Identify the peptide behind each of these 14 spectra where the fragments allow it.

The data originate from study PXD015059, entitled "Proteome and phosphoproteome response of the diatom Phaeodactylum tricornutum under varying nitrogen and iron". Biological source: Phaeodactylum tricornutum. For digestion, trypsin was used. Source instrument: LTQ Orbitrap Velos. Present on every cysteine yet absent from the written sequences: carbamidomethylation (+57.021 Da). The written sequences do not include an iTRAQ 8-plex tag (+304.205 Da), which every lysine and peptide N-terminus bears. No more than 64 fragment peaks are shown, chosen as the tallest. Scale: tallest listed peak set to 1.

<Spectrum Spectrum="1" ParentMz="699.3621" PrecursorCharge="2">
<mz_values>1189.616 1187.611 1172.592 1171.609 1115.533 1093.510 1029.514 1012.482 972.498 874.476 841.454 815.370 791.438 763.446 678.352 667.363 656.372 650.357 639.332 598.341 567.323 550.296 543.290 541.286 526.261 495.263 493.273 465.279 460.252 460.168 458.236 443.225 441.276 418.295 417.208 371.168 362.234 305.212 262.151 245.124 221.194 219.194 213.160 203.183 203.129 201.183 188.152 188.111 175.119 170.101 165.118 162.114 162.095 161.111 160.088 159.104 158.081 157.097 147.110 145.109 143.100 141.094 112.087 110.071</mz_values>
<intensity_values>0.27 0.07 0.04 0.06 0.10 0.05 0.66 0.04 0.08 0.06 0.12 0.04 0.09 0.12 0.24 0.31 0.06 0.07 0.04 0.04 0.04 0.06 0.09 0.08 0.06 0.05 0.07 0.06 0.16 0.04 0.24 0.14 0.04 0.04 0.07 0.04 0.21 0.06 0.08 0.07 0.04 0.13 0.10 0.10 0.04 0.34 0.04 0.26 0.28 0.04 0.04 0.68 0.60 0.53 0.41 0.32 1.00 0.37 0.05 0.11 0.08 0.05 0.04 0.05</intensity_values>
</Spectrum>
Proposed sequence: GMGQIM[+15.9949]PTSR
Match probability: 0.90
Formula: C50[13C]7H100N17[15N]O18S2
Error: -0.9 ppm
Cleavages seen: 8 of 9
Order not fixed by the main ion series: P7-T8
Assigned peaks: imm R-NH3 (112.087) | y1 (175.119) | y2-NH3 (245.124) | y2 (262.151) | whole tag (305.212) | b1 (362.234) | y4-NH3 (443.225) | y4 (460.252) | a2 (465.279) | b2 (493.273) | y5-CH4SO (543.290) | b3 (550.296) | a4 (650.357) | y6-CH4SO (656.372) | prec-CH4SO++ (667.363) | b4 (678.352) | a5 (763.446) | b5 (791.438) | y8-CH4SO (841.454) | b6-CH4SO (874.476) | y9-CH4SO (972.498)

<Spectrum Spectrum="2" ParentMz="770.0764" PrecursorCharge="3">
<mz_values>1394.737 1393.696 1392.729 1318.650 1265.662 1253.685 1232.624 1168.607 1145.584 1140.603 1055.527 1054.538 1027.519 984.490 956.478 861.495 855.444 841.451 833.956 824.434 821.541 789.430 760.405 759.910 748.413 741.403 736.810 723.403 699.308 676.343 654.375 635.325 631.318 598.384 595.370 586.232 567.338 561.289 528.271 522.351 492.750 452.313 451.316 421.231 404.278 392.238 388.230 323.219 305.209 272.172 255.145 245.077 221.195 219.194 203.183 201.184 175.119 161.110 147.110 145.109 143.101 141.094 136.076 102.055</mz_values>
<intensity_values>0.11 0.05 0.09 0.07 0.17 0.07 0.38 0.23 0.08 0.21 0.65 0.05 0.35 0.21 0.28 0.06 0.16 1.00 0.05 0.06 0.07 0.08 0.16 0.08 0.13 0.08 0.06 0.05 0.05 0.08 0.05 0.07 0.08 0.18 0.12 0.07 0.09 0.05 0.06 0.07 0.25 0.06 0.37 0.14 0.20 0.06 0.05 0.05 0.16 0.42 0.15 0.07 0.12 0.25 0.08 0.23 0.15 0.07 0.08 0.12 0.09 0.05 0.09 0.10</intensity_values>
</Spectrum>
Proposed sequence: VYSSNEAILADPLNEVNR
Match probability: 0.99
Formula: C93[13C]7H162N27[15N]O34
Error: +2.6 ppm
Cleavages seen: 14 of 17
Order not fixed by the main ion series: P12-L13, N14-E15, V16-N17
Assigned peaks: imm E (102.055) | imm Y (136.076) | y1 (175.119) | y3 (388.230) | b1 (404.278) | y7++ (421.231) | b2 (567.338) | y5 (631.318) | b3 (654.375) | b4-H2O (723.403) | b4 (741.403) | y7-NH3 (824.434) | y7 (841.451) | b5 (855.444) | y8 (956.478) | b6 (984.490) | y9 (1027.519) | b7 (1055.527) | y10 (1140.603) | b8 (1168.607) | y11 (1253.685)

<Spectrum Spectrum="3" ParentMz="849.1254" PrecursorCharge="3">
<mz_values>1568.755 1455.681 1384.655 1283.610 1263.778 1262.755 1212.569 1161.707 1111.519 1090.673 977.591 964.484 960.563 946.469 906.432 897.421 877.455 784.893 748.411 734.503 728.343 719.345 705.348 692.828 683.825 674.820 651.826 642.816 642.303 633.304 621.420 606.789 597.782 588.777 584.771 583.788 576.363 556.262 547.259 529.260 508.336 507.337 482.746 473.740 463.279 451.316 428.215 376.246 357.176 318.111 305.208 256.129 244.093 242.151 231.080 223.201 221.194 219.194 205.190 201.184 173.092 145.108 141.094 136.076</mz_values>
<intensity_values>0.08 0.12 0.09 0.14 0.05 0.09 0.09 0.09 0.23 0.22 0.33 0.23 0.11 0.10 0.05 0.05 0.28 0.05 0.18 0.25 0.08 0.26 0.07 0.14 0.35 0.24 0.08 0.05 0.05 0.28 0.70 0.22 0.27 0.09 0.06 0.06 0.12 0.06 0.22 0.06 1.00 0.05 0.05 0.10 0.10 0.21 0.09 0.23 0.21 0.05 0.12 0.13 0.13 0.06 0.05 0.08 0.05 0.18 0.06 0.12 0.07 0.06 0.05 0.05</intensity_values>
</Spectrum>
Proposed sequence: ASLGDESM[+15.9949]TATALQDILGK
Match probability: 0.99
Formula: C94[13C]14H185N27[15N]2O38S
Error: -0.9 ppm
Cleavages seen: 16 of 18
Order not fixed by the main ion series: G4-D5, Q14-D15
Assigned peaks: internal TA (173.092) | internal LQ (242.151) | internal QD (244.093) | internal LQD (357.176) | b1 (376.246) | internal ALQD (428.215) | y1 (451.316) | b2 (463.279) | y2 (508.336) | b3 (576.363) | y3 (621.420) | y4 (734.503) | b5 (748.411) | b6 (877.455) | b7-H2O (946.469) | y6-NH3 (960.563) | b7 (964.484) | y6 (977.591) | y7 (1090.673) | b8 (1111.519) | y8 (1161.707) | b9 (1212.569) | y9 (1262.755) | b10 (1283.610) | b11 (1384.655) | b12 (1455.681)

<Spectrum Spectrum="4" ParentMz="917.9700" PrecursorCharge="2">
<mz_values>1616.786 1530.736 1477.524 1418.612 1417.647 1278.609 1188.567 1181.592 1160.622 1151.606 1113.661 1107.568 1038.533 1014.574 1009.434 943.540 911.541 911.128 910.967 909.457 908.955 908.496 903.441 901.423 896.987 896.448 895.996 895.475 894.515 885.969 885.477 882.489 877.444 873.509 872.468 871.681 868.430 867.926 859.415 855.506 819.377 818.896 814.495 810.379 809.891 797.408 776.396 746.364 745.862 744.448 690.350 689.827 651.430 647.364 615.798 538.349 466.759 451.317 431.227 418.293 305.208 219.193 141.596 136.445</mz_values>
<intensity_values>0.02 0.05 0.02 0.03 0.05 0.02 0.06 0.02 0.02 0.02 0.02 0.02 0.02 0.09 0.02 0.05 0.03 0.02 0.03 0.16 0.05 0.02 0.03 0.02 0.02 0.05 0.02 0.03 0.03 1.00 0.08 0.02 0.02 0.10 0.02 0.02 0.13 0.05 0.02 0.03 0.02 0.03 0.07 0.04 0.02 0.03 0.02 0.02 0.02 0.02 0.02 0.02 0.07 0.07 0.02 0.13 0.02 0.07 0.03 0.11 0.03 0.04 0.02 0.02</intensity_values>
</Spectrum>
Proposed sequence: LNDEYVIQSM[+15.9949]FR
Match probability: 0.99
Formula: C74[13C]7H127N20[15N]O25S
Error: +0.9 ppm
Cleavages seen: 6 of 11
Order not fixed by the main ion series: N2-D3, Q8-R12
Assigned peaks: whole tag (305.208) | b1 (418.293) | b3 (647.364) | b4 (776.396) | y6 (797.408) | prec-CH4SO++ (885.969) | y7 (896.448) | prec-H2O++ (908.955) | prec-NH3++ (909.457) | b6 (1038.533) | b7 (1151.606) | y9 (1188.567) | y11 (1417.647)

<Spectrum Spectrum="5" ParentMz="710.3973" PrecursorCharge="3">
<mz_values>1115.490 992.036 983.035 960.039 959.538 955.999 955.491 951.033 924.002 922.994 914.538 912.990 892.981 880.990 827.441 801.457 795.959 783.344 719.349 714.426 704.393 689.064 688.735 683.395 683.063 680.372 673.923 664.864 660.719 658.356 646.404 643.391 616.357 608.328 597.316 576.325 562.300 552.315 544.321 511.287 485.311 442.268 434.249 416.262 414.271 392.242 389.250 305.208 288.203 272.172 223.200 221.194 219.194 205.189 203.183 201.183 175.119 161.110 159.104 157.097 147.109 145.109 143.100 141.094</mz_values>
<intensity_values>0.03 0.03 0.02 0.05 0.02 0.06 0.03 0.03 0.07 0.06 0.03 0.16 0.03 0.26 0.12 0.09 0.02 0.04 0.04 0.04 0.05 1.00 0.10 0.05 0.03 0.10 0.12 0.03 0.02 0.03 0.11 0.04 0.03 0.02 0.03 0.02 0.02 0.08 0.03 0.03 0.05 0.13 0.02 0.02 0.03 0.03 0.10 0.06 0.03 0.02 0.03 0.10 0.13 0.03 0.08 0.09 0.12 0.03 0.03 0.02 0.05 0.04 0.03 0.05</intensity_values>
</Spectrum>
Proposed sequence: SM[+15.9949]EDKISAVQAVAR
Match probability: 0.99
Formula: C76[13C]14H157N25[15N]2O29S
Error: -3.3 ppm
Cleavages seen: 11 of 13
Order not fixed by the main ion series: E3-D4, V12-A13
Assigned peaks: y1 (175.119) | b1 (392.242) | y4 (416.262) | a2 (511.287) | y5 (544.321) | b5++ (608.328) | y6 (643.391) | b6++ (664.864) | y10++ (673.923) | prec-CH4SO+++ (689.064) | prec-H2O+++ (704.393) | y7 (714.426) | b4-CH4SO (719.349) | b4 (783.344) | y12++ (795.959) | y8 (801.457) | b11++ (892.981) | y9 (914.538)

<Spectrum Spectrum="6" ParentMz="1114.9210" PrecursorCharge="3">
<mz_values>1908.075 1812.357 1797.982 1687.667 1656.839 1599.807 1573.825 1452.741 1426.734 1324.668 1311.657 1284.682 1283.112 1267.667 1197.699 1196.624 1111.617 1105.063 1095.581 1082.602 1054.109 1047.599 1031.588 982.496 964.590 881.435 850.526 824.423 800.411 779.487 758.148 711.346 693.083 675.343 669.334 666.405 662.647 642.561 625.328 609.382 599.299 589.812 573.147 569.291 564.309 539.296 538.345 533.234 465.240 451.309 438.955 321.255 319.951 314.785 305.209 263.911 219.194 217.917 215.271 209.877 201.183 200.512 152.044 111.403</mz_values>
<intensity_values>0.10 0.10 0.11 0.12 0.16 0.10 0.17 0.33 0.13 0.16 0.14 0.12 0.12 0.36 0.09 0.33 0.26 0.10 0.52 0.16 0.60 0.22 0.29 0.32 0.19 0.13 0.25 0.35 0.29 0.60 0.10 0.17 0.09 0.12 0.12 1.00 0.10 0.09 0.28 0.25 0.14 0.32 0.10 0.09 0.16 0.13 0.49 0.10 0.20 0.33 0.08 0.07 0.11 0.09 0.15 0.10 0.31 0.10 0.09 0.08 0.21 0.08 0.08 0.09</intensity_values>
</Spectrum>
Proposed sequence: CVM[+15.9949]IGTLTAGQFGIFDTVM[+15.9949]NALGASK
Match probability: 0.99
Formula: C132[13C]14H240N36[15N]2O44S3
Error: +3.8 ppm
Cleavages seen: 22 of 25
Order not fixed by the main ion series: D16-V18, M19-N20
Assigned peaks: whole tag (305.209) | y1 (451.309) | b1 (465.240) | y2 (538.345) | b2 (564.309) | y3 (609.382) | y4 (666.405) | b3 (711.346) | y5 (779.487) | b4 (824.423) | y6 (850.526) | b5 (881.435) | b6 (982.496) | y8-CH4SO (1047.599) | b7 (1095.581) | y8 (1111.617) | b8 (1196.624) | b9 (1267.667) | b10 (1324.668) | y11 (1426.734) | b11 (1452.741) | y12 (1573.825) | b12 (1599.807) | b13 (1656.839)

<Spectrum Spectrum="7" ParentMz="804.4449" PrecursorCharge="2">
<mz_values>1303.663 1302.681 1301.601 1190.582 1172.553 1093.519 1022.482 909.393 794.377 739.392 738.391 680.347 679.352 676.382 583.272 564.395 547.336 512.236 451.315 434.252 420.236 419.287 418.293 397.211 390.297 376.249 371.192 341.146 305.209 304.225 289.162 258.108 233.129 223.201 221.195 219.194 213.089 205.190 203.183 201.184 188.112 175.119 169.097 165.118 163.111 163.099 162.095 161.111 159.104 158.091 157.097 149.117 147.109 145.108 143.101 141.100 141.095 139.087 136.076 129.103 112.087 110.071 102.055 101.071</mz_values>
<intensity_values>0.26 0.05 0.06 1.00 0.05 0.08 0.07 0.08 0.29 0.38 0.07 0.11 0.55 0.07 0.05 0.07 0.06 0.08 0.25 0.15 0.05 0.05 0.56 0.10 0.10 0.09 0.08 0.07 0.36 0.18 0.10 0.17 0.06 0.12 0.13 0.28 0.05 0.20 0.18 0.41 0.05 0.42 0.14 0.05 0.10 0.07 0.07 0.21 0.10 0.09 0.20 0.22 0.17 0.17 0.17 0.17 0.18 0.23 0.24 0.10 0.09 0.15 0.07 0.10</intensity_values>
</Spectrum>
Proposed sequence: IPAIDDAAQFSR
Match probability: 0.90
Formula: C64[13C]7H114N19[15N]O22
Error: +8.1 ppm
Cleavages seen: 7 of 11
Order not fixed by the main ion series: A7-S11
Assigned peaks: imm Q (101.071) | imm R-NH3 (112.087) | y1-NH3 (158.091) | y1 (175.119) | internal DAA (258.108) | whole tag (305.209) | a1 (390.297) | b1 (418.293) | internal PAIDD (512.236) | internal PAIDDA (583.272) | y6 (679.352) | y7 (794.377) | y8 (909.393) | y9 (1022.482) | y10 (1093.519) | y11-H2O (1172.553) | y11 (1190.582)

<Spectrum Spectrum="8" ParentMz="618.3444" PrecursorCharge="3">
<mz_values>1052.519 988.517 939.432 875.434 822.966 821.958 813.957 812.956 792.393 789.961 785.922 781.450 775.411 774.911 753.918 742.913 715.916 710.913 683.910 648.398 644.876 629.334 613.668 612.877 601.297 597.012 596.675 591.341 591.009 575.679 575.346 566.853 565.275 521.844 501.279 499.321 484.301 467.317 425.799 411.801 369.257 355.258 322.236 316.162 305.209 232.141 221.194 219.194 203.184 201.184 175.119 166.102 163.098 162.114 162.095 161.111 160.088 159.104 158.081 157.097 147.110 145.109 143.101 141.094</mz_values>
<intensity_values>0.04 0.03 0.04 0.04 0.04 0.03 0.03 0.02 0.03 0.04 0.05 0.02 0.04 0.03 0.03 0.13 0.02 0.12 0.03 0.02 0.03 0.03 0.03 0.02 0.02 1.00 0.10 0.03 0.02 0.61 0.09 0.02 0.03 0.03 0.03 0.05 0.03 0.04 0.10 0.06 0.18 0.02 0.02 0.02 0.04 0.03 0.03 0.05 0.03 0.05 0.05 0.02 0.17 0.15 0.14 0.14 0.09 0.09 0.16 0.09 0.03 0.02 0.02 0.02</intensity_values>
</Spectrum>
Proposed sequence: KIM[+15.9949]YQAATM[+15.9949]R
Match probability: 0.90
Formula: C66[13C]14H137N21[15N]2O22S2
Error: -2.5 ppm
Cleavages seen: 6 of 9
Order not fixed by the main ion series: Y4-Q5, T8-M9
Assigned peaks: y1 (175.119) | whole tag (305.209) | b1++ (369.257) | b2++ (425.799) | b3++ (499.321) | y5-CH4SO (501.279) | y5 (565.275) | prec-CH4SO+++ (597.012) | y6-CH4SO (629.334) | b5++ (644.876) | b7++ (715.916) | y7-CH4SO (792.393) | y8-CH4SO (939.432) | y9-CH4SO (1052.519)

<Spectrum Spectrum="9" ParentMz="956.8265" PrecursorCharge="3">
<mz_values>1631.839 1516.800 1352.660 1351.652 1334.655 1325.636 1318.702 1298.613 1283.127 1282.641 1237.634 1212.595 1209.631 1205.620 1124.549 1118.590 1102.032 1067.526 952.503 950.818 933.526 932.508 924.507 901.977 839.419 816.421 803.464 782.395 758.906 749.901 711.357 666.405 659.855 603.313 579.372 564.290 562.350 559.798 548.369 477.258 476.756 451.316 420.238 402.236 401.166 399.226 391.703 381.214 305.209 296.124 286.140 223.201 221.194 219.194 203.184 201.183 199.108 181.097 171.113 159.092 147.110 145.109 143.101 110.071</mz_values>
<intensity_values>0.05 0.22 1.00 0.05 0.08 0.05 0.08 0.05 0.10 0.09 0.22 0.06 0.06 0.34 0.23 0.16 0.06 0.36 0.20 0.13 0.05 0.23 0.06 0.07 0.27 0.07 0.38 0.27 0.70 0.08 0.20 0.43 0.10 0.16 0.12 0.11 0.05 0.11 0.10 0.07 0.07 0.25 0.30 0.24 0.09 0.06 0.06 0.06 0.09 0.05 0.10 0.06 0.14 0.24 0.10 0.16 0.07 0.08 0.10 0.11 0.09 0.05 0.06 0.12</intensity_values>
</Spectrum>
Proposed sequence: DGSFAGLDGLDPTLSWEHSQK
Match probability: 0.99
Formula: C113[13C]14H194N32[15N]2O41
Error: +0.9 ppm
Cleavages seen: 19 of 20
Order not fixed by the main ion series: P12-T13
Assigned peaks: imm H (110.071) | imm W (159.092) | internal GL (171.113) | internal PT-H2O (181.097) | internal PT (199.108) | internal GLD (286.140) | whole tag (305.209) | internal LDGL (399.226) | internal DGLD (401.166) | y4++ (402.236) | b1 (420.238) | y1 (451.316) | b2 (477.258) | y6++ (559.798) | y2-NH3 (562.350) | b3 (564.290) | y2 (579.372) | y7++ (603.313) | y8++ (659.855) | y3 (666.405) | b4 (711.357) | y10-H2O++ (749.901) | y10++ (758.906) | b5 (782.395) | y4 (803.464) | y11++ (816.421) | b6 (839.419) | a7 (924.507) | y5 (932.508) | prec-H2O+++ (950.818) | b7 (952.503) | b8 (1067.526) | b18++ (1102.032) | y6 (1118.590) | b9 (1124.549) | y7 (1205.620) | a10 (1209.631) | b10 (1237.634) | y8 (1318.702) | b11-H2O (1334.655) | b11 (1352.660) | y10 (1516.800) | y11 (1631.839)

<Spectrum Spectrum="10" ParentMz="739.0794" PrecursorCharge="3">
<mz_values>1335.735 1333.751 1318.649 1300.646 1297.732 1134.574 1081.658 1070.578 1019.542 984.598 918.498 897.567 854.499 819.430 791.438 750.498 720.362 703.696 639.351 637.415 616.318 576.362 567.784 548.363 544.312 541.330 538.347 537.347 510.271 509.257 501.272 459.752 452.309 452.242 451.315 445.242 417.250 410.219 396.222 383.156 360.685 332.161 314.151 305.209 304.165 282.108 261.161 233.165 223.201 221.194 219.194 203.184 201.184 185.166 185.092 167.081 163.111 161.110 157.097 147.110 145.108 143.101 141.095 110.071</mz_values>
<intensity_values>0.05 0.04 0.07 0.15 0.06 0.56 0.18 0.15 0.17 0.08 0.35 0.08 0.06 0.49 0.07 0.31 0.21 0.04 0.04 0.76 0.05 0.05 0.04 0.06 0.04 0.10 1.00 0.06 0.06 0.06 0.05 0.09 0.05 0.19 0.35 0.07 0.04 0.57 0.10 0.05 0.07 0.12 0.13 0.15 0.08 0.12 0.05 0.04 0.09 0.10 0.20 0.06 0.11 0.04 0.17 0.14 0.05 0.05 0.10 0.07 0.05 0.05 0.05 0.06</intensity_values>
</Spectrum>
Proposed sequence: M[+15.9949]GPNVVTDPSFLVSK
Match probability: 0.99
Formula: C85[13C]14H163N23[15N]2O29S
Error: -0.7 ppm
Cleavages seen: 12 of 14
Order not fixed by the main ion series: G2-N4
Assigned peaks: internal PS-CO (157.097) | internal PS-H2O (167.081) | internal PS (185.092) | y2-NH3++ (261.161) | whole tag (305.209) | internal PSF-H2O (314.151) | internal PSF (332.161) | internal PSFL (445.242) | y1 (451.315) | b1 (452.242) | y2 (538.347) | y7++ (541.330) | internal PSFLV (544.312) | y3 (637.415) | b4 (720.362) | y4 (750.498) | a5 (791.438) | b5 (819.430) | b6-CH4SO (854.499) | y5 (897.567) | b6 (918.498) | y6 (984.598) | b7 (1019.542) | b8-CH4SO (1070.578) | y7 (1081.658) | b8 (1134.574) | y9 (1297.732) | b10-H2O (1300.646) | b10 (1318.649)

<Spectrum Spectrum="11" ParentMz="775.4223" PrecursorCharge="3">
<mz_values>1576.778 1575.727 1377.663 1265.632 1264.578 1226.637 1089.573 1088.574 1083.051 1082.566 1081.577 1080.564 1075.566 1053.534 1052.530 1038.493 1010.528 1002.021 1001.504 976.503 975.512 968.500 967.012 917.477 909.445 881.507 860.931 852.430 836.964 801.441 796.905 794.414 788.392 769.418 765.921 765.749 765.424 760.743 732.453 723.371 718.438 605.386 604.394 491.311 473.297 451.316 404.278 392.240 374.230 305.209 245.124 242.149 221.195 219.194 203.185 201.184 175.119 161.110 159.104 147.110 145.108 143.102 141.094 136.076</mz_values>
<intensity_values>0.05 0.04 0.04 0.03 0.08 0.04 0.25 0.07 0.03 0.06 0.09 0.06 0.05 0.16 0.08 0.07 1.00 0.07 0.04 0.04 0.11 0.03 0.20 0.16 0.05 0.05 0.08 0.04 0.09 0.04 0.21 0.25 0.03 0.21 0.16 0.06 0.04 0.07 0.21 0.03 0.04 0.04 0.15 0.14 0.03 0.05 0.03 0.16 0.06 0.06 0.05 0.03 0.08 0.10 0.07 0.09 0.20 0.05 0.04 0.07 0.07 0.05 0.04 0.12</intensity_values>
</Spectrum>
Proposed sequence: SVLQPTISREDAAYNISR
Match probability: 0.99
Formula: C93[13C]7H166N29[15N]O33
Error: +0.5 ppm
Cleavages seen: 11 of 17
Order not fixed by the main ion series: P5-R9, Y14-N15, I16-S17
Assigned peaks: imm Y (136.076) | y1 (175.119) | internal LQ (242.149) | y2-NH3 (245.124) | whole tag (305.209) | b1 (392.240) | b2-H2O (473.297) | b2 (491.311) | b3 (604.394) | y6 (723.371) | b4 (732.453) | b11++ (765.921) | prec-H2O+++ (769.418) | y14-NH3++ (788.392) | y7 (794.414) | y14++ (796.905) | b12++ (801.441) | b13++ (836.964) | y15-NH3++ (852.430) | y15++ (860.931) | y8 (909.445) | y16++ (917.477) | y17++ (967.012) | b15++ (975.512) | y9 (1038.493) | b17++ (1075.566) | y11-NH3 (1264.578) | y12-NH3 (1377.663)

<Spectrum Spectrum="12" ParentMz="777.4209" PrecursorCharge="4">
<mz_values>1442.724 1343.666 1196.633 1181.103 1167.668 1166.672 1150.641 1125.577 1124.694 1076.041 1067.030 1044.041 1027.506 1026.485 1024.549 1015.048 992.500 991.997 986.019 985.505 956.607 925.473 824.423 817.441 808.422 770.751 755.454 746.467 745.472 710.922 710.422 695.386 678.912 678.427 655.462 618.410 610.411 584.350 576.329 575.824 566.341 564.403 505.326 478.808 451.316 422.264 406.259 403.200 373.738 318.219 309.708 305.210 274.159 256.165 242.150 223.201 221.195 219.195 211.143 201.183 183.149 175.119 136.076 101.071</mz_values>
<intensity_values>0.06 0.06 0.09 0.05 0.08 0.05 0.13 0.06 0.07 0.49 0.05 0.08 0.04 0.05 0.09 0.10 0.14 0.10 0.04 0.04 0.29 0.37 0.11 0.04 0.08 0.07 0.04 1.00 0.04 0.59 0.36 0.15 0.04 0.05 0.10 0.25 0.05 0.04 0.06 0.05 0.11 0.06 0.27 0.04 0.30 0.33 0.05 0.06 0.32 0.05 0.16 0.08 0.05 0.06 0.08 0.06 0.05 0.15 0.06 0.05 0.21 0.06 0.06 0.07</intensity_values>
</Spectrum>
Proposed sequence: TVLQPLPAPDNTIVM[+15.9949]ATVTEEDK
Match probability: 0.99
Formula: C122[13C]14H228N32[15N]2O45S
Error: -5.9 ppm
Cleavages seen: 17 of 22
Order not fixed by the main ion series: P5-L6, P9-I13
Assigned peaks: imm Q (101.071) | internal PL-CO (183.149) | internal PL (211.143) | internal LQ (242.150) | whole tag (305.210) | b1 (406.259) | y1 (451.316) | b2 (505.326) | y2 (566.341) | b3 (618.410) | y3 (695.386) | b4 (746.467) | y4 (824.423) | y5 (925.473) | b6 (956.607) | y15++ (991.997) | y15++ isotope (992.500) | y6 (1024.549) | y16++ (1027.506) | y17-CH4SO++ (1044.041) | y17-H2O++ (1067.030) | y17++ (1076.041) | b8 (1124.694) | y7 (1125.577) | y19++ (1181.103) | y8 (1196.633) | y9 (1343.666) | y10 (1442.724)

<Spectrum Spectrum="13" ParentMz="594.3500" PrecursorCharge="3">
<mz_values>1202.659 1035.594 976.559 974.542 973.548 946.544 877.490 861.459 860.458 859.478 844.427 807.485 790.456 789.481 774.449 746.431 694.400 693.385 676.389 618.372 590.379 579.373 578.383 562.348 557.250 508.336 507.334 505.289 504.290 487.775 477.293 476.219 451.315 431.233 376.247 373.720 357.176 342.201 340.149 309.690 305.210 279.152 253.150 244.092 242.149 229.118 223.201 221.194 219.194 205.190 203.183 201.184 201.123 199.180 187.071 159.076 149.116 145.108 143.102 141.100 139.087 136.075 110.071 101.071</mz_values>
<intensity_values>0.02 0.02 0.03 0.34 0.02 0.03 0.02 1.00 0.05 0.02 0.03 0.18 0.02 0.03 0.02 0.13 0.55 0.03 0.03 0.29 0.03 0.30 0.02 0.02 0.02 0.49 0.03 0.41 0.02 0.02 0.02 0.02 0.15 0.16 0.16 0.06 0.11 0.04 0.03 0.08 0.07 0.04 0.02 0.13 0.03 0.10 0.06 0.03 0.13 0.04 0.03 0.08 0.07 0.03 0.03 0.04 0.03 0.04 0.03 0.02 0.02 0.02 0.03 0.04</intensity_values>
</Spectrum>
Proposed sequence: AELQDLLDAGK
Match probability: 0.99
Formula: C64[13C]14H133N19[15N]2O25
Error: +5.0 ppm
Cleavages seen: 10 of 10
Order not fixed by the main ion series: none
Assigned peaks: imm Q (101.071) | internal DA-CO (159.076) | internal DA (187.071) | internal DL-CO (201.123) | internal DL (229.118) | internal LQ (242.149) | internal QD (244.092) | whole tag (305.210) | internal DLL (342.201) | internal LQD (357.176) | b1 (376.247) | y1 (451.315) | a2 (477.293) | b2 (505.289) | y2 (508.336) | y3-NH3 (562.348) | y3 (579.373) | a3 (590.379) | b3 (618.372) | y4-H2O (676.389) | y4 (694.400) | b4 (746.431) | y5-H2O (789.481) | y5-NH3 (790.456) | y5 (807.485) | b5-NH3 (844.427) | b5 (861.459) | a6 (946.544) | b6 (974.542) | y7 (1035.594) | b8 (1202.659)

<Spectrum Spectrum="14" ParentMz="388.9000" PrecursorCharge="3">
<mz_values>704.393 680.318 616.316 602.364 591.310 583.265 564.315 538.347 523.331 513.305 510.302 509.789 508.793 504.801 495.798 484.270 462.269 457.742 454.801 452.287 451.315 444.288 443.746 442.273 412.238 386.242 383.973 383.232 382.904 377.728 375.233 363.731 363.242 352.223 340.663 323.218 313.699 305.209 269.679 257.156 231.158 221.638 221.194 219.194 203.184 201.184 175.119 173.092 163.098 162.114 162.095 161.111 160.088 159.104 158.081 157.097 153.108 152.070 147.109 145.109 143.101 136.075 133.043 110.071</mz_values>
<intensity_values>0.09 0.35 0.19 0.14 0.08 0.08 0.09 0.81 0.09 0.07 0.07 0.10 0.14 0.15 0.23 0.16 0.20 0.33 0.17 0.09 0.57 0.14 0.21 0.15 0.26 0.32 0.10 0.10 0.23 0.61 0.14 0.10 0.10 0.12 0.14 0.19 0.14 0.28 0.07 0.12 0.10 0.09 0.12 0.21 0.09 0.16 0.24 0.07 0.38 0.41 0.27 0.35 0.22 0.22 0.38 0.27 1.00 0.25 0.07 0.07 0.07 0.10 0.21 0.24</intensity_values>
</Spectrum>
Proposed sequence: RLESISR
Match probability: 0.60
Runners-up: RIESLSR [0.30]
Leucine and isoleucine cannot be told apart here.
Assigned peaks for the first candidate: y1 (175.119) | b1++ (231.158) | b3++ (352.223) | y3 (375.233) | prec-H2O+++ (382.904) | prec-NH3+++ (383.232) | b5++ (452.287) | y4 (462.269) | b6++ (495.798) | y5 (591.310) | y6 (704.393)